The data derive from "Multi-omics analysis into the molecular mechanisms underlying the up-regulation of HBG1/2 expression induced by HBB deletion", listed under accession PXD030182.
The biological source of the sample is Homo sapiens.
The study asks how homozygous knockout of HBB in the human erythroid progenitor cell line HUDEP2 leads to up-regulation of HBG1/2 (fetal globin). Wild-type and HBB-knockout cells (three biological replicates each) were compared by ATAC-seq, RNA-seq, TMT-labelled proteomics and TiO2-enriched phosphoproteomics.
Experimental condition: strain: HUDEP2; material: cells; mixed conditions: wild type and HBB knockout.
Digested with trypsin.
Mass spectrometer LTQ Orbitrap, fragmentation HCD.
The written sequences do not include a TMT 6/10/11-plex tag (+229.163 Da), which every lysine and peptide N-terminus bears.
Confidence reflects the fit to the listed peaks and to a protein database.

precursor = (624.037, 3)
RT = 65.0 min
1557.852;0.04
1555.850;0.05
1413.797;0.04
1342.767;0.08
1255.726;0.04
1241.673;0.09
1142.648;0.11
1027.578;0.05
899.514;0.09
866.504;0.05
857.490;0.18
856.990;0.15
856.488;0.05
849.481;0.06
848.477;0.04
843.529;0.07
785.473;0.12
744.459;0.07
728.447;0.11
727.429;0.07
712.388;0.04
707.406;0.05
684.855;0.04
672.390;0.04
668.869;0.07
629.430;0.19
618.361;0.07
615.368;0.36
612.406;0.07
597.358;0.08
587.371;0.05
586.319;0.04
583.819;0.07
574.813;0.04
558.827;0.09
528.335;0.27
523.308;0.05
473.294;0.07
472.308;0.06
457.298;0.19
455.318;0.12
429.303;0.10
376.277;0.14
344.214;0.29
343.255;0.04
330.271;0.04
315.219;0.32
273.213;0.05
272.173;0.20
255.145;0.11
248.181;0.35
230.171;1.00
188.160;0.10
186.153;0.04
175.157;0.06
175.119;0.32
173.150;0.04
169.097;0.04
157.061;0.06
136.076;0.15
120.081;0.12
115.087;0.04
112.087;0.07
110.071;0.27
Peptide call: NLASLGNQVDKPR (0.99)
Modifications: only the fixed ones
Theoretical neutral mass: 1869.0838 Da
Matched intensity: 64%
Species: Homo sapiens
Observed mass: 1869.089 Da
Residues the ladder does not order: none
Annotation:
mz,ion
112.087,imm R-NH3
175.119,y(1)
230.171,whole tag
255.145,y(2)-NH3
272.173,y(2)
315.219,y(3)²⁺
344.214,b(1)
429.303,a(2)
455.318,int(KP)
457.298,b(2)
473.294,int(DK)
528.335,b(3)
587.371,a(4)
597.358,b(4)-H2O
612.406,y(3)-NH3
615.368,b(4)
618.361,precursor-NH3³⁺
629.430,y(3)
707.406,y(11)²⁺
727.429,y(4)-NH3
728.447,b(5)
744.459,y(4)
785.473,b(6)
843.529,y(5)
899.514,b(7)
1027.578,b(8)
1142.648,y(8)
1241.673,b(10)
1255.726,y(9)
1342.767,y(10)
1413.797,y(11)